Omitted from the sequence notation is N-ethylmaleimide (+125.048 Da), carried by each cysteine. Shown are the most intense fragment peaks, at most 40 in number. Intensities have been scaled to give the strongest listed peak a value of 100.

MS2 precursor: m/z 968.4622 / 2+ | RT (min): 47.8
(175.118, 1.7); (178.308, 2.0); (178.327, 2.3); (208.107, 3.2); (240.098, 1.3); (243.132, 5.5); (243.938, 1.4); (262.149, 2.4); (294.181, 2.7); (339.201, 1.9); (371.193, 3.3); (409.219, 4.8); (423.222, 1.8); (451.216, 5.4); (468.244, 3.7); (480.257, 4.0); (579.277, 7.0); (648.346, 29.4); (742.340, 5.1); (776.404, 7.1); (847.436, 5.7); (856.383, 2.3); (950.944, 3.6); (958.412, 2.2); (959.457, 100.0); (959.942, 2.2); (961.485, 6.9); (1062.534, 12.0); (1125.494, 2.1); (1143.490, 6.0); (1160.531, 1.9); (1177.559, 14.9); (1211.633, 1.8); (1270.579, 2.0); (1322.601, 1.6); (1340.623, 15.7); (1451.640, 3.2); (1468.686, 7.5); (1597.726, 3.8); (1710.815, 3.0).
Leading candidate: QPLEQYDTNAQPAAFSR (99%)
Modifications: none | Chemical formula: C84H126N24O29 | Intensity explained: 92% | Precursor neutral mass: 1934.910 Da | Order not shown by the fragments: Q1-P2, P12-A13
Peak assignments:
mz,ion
175.12,y1
208.11,b2-H2O
243.13,int LE
262.15,y2
339.20,b3
371.19,int LEQ
409.22,y3
451.22,b4-NH3
468.24,b4
480.26,y4
579.28,b5-NH3
648.35,y6
742.34,b6-NH3
776.40,y7
847.44,y8
856.38,b7-H2O
958.41,b8-NH3
959.46,precursor-H2O++
959.94,precursor-NH3++
961.49,y9
1062.53,y10
1143.49,b10-NH3
1160.53,b10
1177.56,y11
1270.58,b11-H2O
1322.60,y12-H2O
1340.62,y12
1468.69,y13
1597.73,y14
1710.82,y15

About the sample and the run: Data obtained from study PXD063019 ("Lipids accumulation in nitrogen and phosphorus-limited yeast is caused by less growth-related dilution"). The study's record names Yarrowia lipolytica and Rhodotorula toruloides. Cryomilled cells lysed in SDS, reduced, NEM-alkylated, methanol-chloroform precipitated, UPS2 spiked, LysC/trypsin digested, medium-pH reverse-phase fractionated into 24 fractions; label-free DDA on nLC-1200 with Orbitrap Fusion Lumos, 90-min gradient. Experimental condition: strain: IFO0880; material: cells; method: label-free data-dependent acquisition, Orbitrap Fusion Lumos. Protease for the digest: trypsin. The spectra were recorded with HCD fragmentation.